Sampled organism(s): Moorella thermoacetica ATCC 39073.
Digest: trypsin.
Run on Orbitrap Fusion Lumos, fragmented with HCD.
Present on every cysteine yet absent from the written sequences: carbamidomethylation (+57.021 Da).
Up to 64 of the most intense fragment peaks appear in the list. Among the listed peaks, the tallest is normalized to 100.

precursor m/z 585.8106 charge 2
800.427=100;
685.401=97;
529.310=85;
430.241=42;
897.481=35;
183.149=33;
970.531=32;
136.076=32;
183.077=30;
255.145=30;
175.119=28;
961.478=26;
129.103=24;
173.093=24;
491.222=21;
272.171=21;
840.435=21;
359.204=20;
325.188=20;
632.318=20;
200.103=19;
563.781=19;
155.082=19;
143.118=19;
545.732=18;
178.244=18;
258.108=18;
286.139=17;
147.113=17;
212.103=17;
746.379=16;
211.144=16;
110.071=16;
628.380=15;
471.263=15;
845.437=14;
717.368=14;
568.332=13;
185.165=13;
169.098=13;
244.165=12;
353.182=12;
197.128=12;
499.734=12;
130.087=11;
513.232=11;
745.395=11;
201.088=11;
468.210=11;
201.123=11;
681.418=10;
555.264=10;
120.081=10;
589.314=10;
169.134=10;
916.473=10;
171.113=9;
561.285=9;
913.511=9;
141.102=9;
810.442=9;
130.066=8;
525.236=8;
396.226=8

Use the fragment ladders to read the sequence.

The precursor sits at m/z 585.8106 with charge 2+, so the neutral mass is 1169.607 Da.

Stepping through the y ions from the C-terminus, beginning from water plus a proton (19.018):
y1 175.119: +156.101 = R
y2 272.171: +97.052 = P
y3 359.204: +87.033 = S
y4 430.241: +71.037 = A
y5 529.310: +99.069 = V
y6 628.380: +99.070 = V
y7 685.401: +57.021 = G
y8 800.427: +115.026 = D
y9 913.511: +113.084 = L/I
y10 970.531: +57.020 = G
Interval from the last y ion to the full peptide (MH+): 200.08 = possibly A + E (order not shown)

b ions: N-terminus first, starting mass one proton (1.007):
b2 201.088: +200.081 = possibly A + E (order not shown)
b3 258.108: +57.020 = G

So far the sequence reads [gap 200.081]GLDGVVASPR, with masses in place of the unread parts. Mass does not tell L from I, so L stands for either.

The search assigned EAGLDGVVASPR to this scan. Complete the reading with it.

The gap of 200.081 is EA, calculated 200.080.
The whole peptide comes to 1169.604 Da, against 1169.607 measured.

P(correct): 0.99
Fragment ions:
- internal-GL-CO, 143.118
- internal-GL, 171.113
- a2, 173.093
- y1, 175.119
- b2-H2O, 183.077
- b2, 201.088
- y2-NH3, 255.145
- b3, 258.108
- y2, 272.171
- internal-GLD, 286.139
- b4-H2O, 353.182
- y3, 359.204
- y4, 430.241
- b5-H2O, 468.210
- b6-H2O, 525.236
- y5, 529.310
- y6, 628.380
- y7, 685.401
- y8, 800.427
- y9, 913.511
- y10, 970.531